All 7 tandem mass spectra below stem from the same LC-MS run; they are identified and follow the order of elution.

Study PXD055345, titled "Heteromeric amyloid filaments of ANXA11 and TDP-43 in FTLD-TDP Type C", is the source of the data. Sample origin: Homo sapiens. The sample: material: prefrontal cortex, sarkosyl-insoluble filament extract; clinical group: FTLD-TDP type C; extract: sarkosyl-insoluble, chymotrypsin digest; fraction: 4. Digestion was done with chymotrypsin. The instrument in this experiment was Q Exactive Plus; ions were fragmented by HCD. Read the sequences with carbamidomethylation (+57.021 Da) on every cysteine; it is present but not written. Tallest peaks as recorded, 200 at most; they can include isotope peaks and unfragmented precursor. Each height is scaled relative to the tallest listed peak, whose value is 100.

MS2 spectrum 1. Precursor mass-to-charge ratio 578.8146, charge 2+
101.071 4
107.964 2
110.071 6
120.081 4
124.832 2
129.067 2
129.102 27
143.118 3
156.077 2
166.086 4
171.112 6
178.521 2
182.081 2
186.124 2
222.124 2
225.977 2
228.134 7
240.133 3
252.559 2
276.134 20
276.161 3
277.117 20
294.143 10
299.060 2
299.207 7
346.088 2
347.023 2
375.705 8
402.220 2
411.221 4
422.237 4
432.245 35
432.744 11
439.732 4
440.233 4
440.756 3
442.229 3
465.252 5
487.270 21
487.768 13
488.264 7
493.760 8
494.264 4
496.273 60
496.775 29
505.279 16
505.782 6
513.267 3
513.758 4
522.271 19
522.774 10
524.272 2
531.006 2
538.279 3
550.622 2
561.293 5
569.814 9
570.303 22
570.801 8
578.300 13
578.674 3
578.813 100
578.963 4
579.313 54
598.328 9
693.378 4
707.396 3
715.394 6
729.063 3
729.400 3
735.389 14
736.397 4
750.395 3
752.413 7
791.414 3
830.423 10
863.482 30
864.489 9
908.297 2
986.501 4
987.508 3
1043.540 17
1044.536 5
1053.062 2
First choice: LGGVDRHKQF 99%
Monoisotopic mass: 1155.6149 Da
Measured neutral mass: 1155.615 Da
Interpreted peaks: {"101.071": "immonium Q", "110.071": "immonium H", "120.081": "immonium F", "143.118": "a2", "166.086": "y1", "171.112": "b2", "228.134": "b3", "276.134": "y2-18", "277.117": "y2-17", "294.143": "y2", "422.237": "y3", "432.245": "b8^2", "432.744": "b8^2 iso1", "442.229": "b5", "465.252": "y7^2", "487.270": "b9-18^2", "487.768": "b9-18^2 iso1", "488.264": "b9-18^2 iso2", "493.760": "y8^2", "494.264": "y8^2 iso1", "496.273": "b9^2", "496.775": "b9^2 iso1", "513.267": "y9-18^2", "513.758": "y9-17^2", "522.271": "y9^2", "522.774": "y9^2 iso1", "570.303": "precursor-17^2", "570.801": "precursor-17^2 iso1", "578.813": "precursor^2", "579.313": "precursor^2 iso1", "598.328": "b6", "707.396": "a7", "715.394": "y5", "735.389": "b7", "736.397": "b7 iso1", "830.423": "y6", "863.482": "b8", "864.489": "b8 iso1", "1043.540": "y9", "1044.536": "y9 iso1"}

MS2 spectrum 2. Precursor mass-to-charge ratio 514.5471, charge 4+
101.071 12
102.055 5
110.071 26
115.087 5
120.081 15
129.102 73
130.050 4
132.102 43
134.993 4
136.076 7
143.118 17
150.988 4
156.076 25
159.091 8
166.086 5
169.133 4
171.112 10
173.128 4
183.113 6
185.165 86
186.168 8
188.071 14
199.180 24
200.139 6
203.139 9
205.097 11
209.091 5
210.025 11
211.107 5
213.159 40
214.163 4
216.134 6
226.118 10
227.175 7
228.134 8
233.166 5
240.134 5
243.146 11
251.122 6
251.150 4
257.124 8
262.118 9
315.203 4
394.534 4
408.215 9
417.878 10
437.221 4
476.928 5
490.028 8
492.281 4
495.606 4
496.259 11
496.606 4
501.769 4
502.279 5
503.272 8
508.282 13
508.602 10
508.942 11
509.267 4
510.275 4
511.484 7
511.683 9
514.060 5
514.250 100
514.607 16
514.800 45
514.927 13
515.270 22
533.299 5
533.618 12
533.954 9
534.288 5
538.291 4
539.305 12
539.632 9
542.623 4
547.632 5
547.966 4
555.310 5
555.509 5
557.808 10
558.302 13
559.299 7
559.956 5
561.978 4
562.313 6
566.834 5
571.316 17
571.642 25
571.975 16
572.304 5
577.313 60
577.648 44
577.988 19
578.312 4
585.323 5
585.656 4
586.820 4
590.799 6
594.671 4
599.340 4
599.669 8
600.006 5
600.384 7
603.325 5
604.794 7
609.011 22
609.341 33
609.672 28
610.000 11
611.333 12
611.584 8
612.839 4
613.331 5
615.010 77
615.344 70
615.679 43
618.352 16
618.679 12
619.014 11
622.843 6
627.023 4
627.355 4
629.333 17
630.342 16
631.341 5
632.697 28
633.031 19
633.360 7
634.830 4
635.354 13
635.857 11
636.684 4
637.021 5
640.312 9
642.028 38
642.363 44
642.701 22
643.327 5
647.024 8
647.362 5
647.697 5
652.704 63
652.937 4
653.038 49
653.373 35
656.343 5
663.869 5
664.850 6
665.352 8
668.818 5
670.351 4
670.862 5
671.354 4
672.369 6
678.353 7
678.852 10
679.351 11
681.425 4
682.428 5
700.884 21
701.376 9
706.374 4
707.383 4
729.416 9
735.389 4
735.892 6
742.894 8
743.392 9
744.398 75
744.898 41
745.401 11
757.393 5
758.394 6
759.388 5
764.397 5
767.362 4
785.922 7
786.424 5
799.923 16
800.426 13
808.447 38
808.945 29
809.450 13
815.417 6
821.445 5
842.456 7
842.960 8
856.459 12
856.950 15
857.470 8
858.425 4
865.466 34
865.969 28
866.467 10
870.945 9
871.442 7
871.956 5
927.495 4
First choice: VLINKSGNRSEKEVRAAAL 99%
Monoisotopic mass: 2054.1596 Da
Measured neutral mass: 2054.159 Da
Interpreted peaks: {"102.055": "immonium E", "132.102": "y1", "185.165": "a2", "186.168": "a2 iso1", "199.180": "LI-28 internal", "200.139": "IN-28 internal", "203.139": "y2", "213.159": "b2", "214.163": "b2 iso1", "216.134": "KS internal", "227.175": "LI internal", "228.134": "IN internal", "243.146": "NK internal", "496.606": "y14^3", "539.305": "y15^3", "577.313": "y16^3", "577.648": "y16^3 iso1", "594.671": "b16^3", "600.384": "y6", "615.010": "y17^3", "615.344": "y17^3 iso1", "615.679": "y17^3 iso2", "618.352": "b17^3", "642.028": "b18^3", "642.363": "b18^3 iso1", "642.701": "b18^3 iso2", "652.704": "y18^3", "653.038": "y18^3 iso1", "653.373": "y18^3 iso2", "663.869": "b12^2", "672.369": "y12^2", "700.884": "y13^2", "729.416": "y7", "735.389": "y14-18^2", "735.892": "y14-17^2", "744.398": "y14^2", "744.898": "y14^2 iso1", "745.401": "y14^2 iso2", "808.447": "y15^2", "808.945": "y15^2 iso1", "809.450": "y15^2 iso2", "856.459": "y16-18^2", "856.950": "y16-17^2", "865.466": "y16^2", "865.969": "y16^2 iso1", "866.467": "y16^2 iso2"}

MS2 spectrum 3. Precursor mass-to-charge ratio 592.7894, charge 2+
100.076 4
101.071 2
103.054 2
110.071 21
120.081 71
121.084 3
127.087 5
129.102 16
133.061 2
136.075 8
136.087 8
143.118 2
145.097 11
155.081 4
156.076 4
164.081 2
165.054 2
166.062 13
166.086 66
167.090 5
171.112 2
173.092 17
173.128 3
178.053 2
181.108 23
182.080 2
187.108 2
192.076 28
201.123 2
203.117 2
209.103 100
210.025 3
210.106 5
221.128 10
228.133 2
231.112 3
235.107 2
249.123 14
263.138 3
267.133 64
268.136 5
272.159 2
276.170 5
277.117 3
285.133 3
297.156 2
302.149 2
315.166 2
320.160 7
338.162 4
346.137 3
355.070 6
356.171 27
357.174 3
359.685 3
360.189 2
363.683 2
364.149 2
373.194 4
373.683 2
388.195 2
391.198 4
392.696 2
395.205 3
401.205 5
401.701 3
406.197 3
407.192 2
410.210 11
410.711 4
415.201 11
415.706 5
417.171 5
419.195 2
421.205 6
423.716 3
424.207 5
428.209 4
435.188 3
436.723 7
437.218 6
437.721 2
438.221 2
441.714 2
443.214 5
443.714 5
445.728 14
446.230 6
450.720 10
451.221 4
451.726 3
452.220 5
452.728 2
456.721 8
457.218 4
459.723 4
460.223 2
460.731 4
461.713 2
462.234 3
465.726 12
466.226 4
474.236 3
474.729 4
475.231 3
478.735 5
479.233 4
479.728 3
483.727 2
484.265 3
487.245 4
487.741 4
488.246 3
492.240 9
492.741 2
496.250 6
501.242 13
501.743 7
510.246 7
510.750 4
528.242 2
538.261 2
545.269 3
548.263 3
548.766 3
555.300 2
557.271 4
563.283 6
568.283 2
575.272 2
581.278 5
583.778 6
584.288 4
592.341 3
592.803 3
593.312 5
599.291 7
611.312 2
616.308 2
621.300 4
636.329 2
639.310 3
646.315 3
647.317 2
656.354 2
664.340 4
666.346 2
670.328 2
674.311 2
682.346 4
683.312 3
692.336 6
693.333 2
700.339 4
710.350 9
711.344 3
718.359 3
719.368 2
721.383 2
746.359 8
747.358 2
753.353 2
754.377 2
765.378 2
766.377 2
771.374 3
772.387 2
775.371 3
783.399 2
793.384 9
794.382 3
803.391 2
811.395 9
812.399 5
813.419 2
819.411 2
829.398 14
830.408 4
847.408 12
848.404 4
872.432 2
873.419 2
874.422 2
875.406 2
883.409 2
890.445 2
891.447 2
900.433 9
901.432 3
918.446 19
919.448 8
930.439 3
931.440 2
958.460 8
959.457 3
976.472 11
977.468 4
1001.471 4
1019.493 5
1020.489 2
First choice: AHFKDFTATF 99%
Monoisotopic mass: 1183.5662 Da
Measured neutral mass: 1183.564 Da
Interpreted peaks: {"110.071": "immonium H", "120.081": "immonium F", "121.084": "immonium F iso1", "145.097": "TA-28 internal", "155.081": "TA-18 internal", "166.086": "y1", "167.090": "y1 iso1", "173.092": "TA internal", "181.108": "a2", "209.103": "b2", "210.106": "b2 iso1", "249.123": "y2-18", "267.133": "y2", "268.136": "y2 iso1", "276.170": "FK internal", "285.133": "HF internal", "320.160": "y3-18", "338.162": "b3-18", "346.137": "DFT-18 internal", "356.171": "b3", "357.174": "b3 iso1", "364.149": "DFT internal", "373.683": "b6^2", "391.198": "FKD internal", "406.197": "y7-18^2", "415.201": "y7^2", "415.706": "y7^2 iso1", "421.205": "y4-18", "424.207": "b7^2", "435.188": "DFTA internal", "450.720": "b8-18^2", "451.221": "b8-18^2 iso1", "451.726": "b8-18^2 iso2", "459.723": "b8^2", "460.223": "b8^2 iso1", "484.265": "b4", "492.240": "KDFT internal", "501.242": "b9-18^2", "501.743": "b9-18^2 iso1", "510.246": "b9^2", "510.750": "b9^2 iso1", "538.261": "FKDF internal", "548.263": "y9-18^2", "548.766": "y9-18^2 iso1", "557.271": "y9^2", "581.278": "b5-18", "583.778": "precursor-18^2", "599.291": "b5", "718.359": "a6", "719.368": "a6 iso1", "746.359": "b6", "747.358": "b6 iso1", "811.395": "y7-18", "812.399": "y7-18 iso1", "819.411": "a7", "829.398": "y7", "830.408": "y7 iso1", "847.408": "b7", "848.404": "b7 iso1", "890.445": "a8", "900.433": "b8-18", "901.432": "b8-18 iso1", "918.446": "b8", "919.448": "b8 iso1", "958.460": "y8-18", "959.457": "y8-18 iso1", "976.472": "y8", "977.468": "y8 iso1", "1001.471": "b9-18", "1019.493": "b9", "1020.489": "b9 iso1"}

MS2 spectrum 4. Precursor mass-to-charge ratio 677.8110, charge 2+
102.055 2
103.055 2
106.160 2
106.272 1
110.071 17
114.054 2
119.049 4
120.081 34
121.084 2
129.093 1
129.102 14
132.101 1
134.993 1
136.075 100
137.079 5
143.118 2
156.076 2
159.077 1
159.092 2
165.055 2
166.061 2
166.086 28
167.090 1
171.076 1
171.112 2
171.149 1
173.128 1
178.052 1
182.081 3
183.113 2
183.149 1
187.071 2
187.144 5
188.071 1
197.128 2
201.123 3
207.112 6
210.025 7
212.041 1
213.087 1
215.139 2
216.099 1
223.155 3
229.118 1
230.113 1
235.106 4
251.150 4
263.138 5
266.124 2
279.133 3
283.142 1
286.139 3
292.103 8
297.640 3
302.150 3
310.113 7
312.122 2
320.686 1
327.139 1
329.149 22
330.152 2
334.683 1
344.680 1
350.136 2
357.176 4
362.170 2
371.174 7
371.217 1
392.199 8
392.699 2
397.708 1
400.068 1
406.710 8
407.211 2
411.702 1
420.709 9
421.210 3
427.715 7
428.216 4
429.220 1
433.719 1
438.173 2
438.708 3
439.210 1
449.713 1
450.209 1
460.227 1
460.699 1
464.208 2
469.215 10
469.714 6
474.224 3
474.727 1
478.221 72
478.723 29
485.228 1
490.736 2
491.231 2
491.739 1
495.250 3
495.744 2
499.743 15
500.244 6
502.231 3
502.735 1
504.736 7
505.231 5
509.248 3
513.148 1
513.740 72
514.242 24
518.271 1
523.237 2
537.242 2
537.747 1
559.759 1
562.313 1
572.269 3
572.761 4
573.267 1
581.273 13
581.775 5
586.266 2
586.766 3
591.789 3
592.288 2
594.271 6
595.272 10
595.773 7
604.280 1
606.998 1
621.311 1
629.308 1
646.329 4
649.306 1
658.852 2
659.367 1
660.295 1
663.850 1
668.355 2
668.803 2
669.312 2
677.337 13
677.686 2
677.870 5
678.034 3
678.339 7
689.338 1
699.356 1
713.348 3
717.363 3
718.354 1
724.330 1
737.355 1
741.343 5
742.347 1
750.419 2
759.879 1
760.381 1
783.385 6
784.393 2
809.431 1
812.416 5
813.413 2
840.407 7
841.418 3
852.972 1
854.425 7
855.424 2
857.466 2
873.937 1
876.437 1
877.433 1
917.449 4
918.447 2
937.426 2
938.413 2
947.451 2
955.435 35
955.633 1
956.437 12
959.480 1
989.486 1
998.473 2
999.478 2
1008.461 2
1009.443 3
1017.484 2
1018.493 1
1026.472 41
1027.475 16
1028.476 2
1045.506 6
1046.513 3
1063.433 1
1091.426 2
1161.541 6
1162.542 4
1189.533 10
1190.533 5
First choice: GDHQRFVDAYF 99%
Monoisotopic mass: 1353.6102 Da
Measured neutral mass: 1353.607 Da
Interpreted peaks: {"110.071": "immonium H", "120.081": "immonium F", "121.084": "immonium F iso1", "136.075": "immonium Y", "137.079": "immonium Y iso1", "159.077": "DA-28 internal", "166.086": "y1", "167.090": "y1 iso1", "187.071": "DA internal", "207.112": "AY-28 internal", "235.106": "AY internal", "266.124": "HQ internal", "286.139": "VDA internal", "292.103": "b3-18", "297.640": "b5^2", "310.113": "b3", "329.149": "y2", "330.152": "y2 iso1", "350.136": "DAY internal", "362.170": "b6-18^2", "371.174": "b6^2", "411.702": "b7-18^2", "420.709": "b7^2", "421.210": "b7^2 iso1", "438.173": "b4", "469.215": "b8-18^2", "469.714": "b8-18^2 iso1", "478.221": "b8^2", "478.723": "b8^2 iso1", "504.736": "b9-18^2", "505.231": "b9-17^2", "513.740": "b9^2", "514.242": "b9^2 iso1", "518.271": "RFVD internal", "586.266": "b10-18^2", "591.789": "y9^2", "592.288": "y9^2 iso1", "594.271": "b5", "595.272": "b10^2", "595.773": "b10^2 iso1", "649.306": "y10^2", "668.803": "precursor-18^2", "713.348": "a6", "741.343": "b6", "742.347": "b6 iso1", "812.416": "a7", "813.413": "a7 iso1", "840.407": "b7", "841.418": "b7 iso1", "917.449": "y7", "918.447": "y7 iso1", "937.426": "b8-18", "938.413": "b8-17", "955.435": "b8", "956.437": "b8 iso1", "998.473": "a9", "999.478": "a9 iso1", "1008.461": "b9-18", "1009.443": "b9-17", "1026.472": "b9", "1027.475": "b9 iso1", "1028.476": "b9 iso2", "1045.506": "y8", "1046.513": "y8 iso1", "1161.541": "a10", "1162.542": "a10 iso1", "1189.533": "b10", "1190.533": "b10 iso1"}

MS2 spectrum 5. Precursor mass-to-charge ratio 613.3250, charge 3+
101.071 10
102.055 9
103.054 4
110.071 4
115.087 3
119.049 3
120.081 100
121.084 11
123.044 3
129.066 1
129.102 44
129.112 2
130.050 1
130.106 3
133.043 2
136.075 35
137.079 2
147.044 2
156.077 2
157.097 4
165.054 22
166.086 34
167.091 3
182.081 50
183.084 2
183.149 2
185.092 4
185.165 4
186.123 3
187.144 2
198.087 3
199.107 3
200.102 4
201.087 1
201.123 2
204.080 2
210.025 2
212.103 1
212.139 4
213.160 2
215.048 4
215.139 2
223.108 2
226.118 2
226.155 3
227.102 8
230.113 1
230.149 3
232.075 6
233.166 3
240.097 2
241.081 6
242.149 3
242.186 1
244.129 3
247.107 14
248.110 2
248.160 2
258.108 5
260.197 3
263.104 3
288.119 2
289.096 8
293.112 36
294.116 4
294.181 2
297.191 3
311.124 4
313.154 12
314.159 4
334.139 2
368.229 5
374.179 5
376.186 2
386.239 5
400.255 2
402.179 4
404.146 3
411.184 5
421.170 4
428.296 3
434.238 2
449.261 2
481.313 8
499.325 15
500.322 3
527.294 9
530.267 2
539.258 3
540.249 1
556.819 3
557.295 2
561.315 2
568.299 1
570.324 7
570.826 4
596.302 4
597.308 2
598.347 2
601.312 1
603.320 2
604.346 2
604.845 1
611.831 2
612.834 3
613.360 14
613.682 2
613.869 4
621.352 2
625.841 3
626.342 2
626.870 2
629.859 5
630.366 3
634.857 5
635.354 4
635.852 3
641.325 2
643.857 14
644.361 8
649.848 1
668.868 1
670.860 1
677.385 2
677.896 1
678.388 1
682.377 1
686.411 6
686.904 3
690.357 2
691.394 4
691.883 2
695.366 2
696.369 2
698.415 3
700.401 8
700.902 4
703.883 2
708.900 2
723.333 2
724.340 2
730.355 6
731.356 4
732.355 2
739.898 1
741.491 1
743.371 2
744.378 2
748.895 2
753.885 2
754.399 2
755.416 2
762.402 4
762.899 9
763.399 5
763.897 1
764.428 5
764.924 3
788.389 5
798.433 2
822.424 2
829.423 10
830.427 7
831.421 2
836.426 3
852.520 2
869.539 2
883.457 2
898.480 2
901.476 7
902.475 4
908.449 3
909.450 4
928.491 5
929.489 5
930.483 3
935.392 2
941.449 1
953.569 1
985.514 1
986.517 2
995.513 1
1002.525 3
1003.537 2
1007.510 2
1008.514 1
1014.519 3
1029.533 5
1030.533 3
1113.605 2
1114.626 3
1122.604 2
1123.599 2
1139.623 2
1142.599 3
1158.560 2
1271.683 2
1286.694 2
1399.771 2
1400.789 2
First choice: VGTKLPKQTADFLQEY 99%
Monoisotopic mass: 1836.9622 Da
Measured neutral mass: 1836.953 Da
Interpreted peaks: {"101.071": "immonium Q", "102.055": "immonium E", "120.081": "immonium F", "121.084": "immonium F iso1", "129.102": "a2", "130.106": "a2 iso1", "136.075": "immonium Y", "137.079": "immonium Y iso1", "157.097": "b2", "182.081": "y1", "183.084": "y1 iso1", "212.103": "QT-18 internal", "226.155": "PK internal", "230.113": "QT internal", "230.149": "a3", "240.097": "QE-18 internal", "242.149": "LQ internal", "242.186": "KL internal", "258.108": "QE internal", "263.104": "DF internal", "288.119": "TAD internal", "293.112": "y2-18", "294.116": "y2-18 iso1", "311.124": "y2", "334.139": "ADF internal", "368.229": "b4-18", "376.186": "DFL internal", "386.239": "b4", "400.255": "GTKL internal", "421.170": "y3-18", "481.313": "b5-18", "499.325": "b5", "561.315": "b11-18^2", "570.324": "b11^2", "570.826": "b11^2 iso1", "634.857": "b12-18^2", "635.354": "b12-18^2 iso1", "635.852": "b12-18^2 iso2", "641.325": "PKQTAD internal", "643.857": "b12^2", "644.361": "b12^2 iso1", "691.394": "b13-18^2", "691.883": "b13-17^2", "700.401": "b13^2", "700.902": "b13^2 iso1", "755.416": "b14-18^2", "764.428": "b14^2", "764.924": "b14^2 iso1", "953.569": "b9", "1122.604": "b11-17", "1123.599": "b11-17 iso1"}

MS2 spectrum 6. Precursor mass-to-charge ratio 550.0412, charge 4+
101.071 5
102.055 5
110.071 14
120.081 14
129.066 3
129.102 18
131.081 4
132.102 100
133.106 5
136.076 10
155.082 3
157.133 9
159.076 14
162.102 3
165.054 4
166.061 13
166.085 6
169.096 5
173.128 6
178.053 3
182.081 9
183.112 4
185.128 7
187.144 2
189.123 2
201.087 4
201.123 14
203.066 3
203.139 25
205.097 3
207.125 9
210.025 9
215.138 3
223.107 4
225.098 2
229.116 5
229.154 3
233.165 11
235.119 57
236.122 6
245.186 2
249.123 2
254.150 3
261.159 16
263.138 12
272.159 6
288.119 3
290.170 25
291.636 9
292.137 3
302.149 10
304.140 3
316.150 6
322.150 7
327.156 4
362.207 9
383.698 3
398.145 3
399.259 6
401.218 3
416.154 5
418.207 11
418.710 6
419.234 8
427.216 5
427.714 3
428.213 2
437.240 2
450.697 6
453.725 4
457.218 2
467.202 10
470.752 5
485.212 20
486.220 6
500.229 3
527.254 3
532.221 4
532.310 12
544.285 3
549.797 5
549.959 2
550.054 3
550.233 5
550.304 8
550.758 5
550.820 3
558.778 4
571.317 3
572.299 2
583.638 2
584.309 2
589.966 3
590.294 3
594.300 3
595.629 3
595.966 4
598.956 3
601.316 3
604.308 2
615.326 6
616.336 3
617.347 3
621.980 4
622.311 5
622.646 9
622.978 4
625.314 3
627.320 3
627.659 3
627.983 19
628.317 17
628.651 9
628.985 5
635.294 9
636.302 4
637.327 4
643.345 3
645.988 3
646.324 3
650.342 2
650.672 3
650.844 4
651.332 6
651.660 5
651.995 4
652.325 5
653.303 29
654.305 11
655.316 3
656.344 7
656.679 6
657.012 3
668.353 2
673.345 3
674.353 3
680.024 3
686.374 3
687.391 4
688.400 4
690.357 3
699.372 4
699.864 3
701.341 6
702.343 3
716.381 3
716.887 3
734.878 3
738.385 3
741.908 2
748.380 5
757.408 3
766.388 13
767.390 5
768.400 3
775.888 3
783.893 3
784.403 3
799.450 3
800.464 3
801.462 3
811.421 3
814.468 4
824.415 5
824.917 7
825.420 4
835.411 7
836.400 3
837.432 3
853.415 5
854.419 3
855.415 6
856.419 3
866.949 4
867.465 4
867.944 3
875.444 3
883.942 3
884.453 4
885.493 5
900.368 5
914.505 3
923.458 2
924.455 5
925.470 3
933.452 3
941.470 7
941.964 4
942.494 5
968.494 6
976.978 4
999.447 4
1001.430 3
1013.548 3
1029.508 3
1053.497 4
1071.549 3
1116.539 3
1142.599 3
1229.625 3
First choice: PHSYPALSAEQKKELSDIAL 99%
Monoisotopic mass: 2196.1426 Da
Measured neutral mass: 2196.136 Da
Interpreted peaks: {"101.071": "immonium Q", "102.055": "immonium E", "110.071": "immonium H", "131.081": "SA-28 internal", "132.102": "y1", "133.106": "y1 iso1", "136.076": "immonium Y", "159.076": "SA internal", "169.096": "PA internal", "173.128": "LS-28 internal", "183.112": "LS-18 internal", "185.128": "y2-18", "201.087": "AE internal", "201.123": "LS internal", "203.066": "SD internal", "203.139": "y2", "207.125": "a2", "225.098": "HS internal", "229.116": "DI internal", "235.119": "b2", "236.122": "b2 iso1", "254.150": "ALS-18 internal", "272.159": "ALS internal", "288.119": "SAE internal", "291.636": "b5^2", "292.137": "b5^2 iso1", "304.140": "b3-18", "316.150": "LSD internal", "322.150": "b3", "327.156": "b6^2", "383.698": "b7^2", "418.207": "b8-18^2", "418.710": "b8-18^2 iso1", "427.216": "b8^2", "427.714": "b8^2 iso1", "428.213": "b8^2 iso2", "453.725": "b9-18^2", "457.218": "a4", "467.202": "b4-18", "485.212": "b4", "486.220": "b4 iso1", "527.254": "b10^2", "627.983": "b17^3", "628.317": "b17^3 iso1", "628.651": "b17^3 iso2", "628.985": "b17^3 iso3", "635.294": "b6-18", "636.302": "b6-18 iso1", "653.303": "b6", "654.305": "b6 iso1", "716.381": "y13^2", "716.887": "y13^2 iso1", "748.380": "b7-18", "766.388": "b7", "767.390": "b7 iso1", "768.400": "b7 iso2", "783.893": "b14^2", "825.420": "a8", "835.411": "b8-18", "853.415": "b8", "854.419": "b8 iso1", "875.444": "b16-17^2", "924.455": "b9", "941.470": "b17^2", "941.964": "b17^2 iso1", "1053.497": "b10"}

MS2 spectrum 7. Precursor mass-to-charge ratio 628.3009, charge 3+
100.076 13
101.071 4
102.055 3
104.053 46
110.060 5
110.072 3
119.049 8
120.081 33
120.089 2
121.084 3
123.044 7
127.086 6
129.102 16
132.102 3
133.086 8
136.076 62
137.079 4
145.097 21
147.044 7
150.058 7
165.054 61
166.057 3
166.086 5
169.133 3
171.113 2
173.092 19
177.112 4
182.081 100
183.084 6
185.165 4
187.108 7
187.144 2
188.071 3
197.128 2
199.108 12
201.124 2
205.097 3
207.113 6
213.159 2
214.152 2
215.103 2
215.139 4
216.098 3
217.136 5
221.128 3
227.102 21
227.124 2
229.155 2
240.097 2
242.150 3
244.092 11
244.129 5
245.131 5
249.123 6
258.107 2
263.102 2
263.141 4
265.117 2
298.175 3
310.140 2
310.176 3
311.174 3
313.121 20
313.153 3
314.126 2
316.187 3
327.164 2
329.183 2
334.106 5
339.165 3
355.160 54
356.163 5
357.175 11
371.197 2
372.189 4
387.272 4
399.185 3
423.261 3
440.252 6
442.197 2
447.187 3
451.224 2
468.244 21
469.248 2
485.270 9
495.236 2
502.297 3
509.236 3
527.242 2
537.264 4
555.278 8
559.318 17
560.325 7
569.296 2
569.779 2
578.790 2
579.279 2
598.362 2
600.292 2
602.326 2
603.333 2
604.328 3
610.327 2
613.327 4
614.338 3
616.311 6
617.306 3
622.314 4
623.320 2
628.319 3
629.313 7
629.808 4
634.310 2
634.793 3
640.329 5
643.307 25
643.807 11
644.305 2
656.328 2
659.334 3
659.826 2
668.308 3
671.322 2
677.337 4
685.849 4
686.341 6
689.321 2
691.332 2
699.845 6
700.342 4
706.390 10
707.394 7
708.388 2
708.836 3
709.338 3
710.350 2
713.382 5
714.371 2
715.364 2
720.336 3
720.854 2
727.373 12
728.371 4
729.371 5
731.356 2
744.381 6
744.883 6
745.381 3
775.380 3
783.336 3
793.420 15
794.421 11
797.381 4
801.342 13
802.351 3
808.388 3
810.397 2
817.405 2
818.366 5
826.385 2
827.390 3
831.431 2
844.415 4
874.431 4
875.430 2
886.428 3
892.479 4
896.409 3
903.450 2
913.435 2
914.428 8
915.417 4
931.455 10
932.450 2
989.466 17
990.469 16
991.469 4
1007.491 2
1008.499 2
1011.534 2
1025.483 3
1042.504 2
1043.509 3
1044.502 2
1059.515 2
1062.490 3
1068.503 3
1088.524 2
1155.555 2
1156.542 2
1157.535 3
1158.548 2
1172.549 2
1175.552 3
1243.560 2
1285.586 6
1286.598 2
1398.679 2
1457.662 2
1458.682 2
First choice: ATPEQISMDLKNELMY 99%
Monoisotopic mass: 1881.8852 Da
Measured neutral mass: 1881.881 Da
Interpreted peaks: {"101.071": "immonium Q", "102.055": "immonium E", "104.053": "immonium M", "136.076": "immonium Y", "137.079": "immonium Y iso1", "145.097": "a2", "173.092": "b2", "182.081": "y1", "183.084": "y1 iso1", "242.150": "a3", "313.121": "y2", "314.126": "y2 iso1", "329.183": "QIS internal", "334.106": "SMD internal", "339.165": "NEL-18 internal", "355.160": "PEQ internal", "356.163": "PEQ internal iso1", "357.175": "NEL internal", "372.189": "KNE internal", "399.185": "b4", "447.187": "ISMD internal", "468.244": "PEQI internal", "469.248": "PEQI internal iso1", "485.270": "LKNE internal", "509.236": "b5-18", "527.242": "b5", "555.278": "PEQIS internal", "622.314": "b6-18", "623.320": "b6-18 iso1", "640.329": "b6", "720.336": "b13-18^2", "797.381": "y6", "1007.491": "y8-18", "1008.499": "y8-18 iso1", "1025.483": "y8", "1068.503": "b10-18", "1156.542": "y9", "1243.560": "y10"}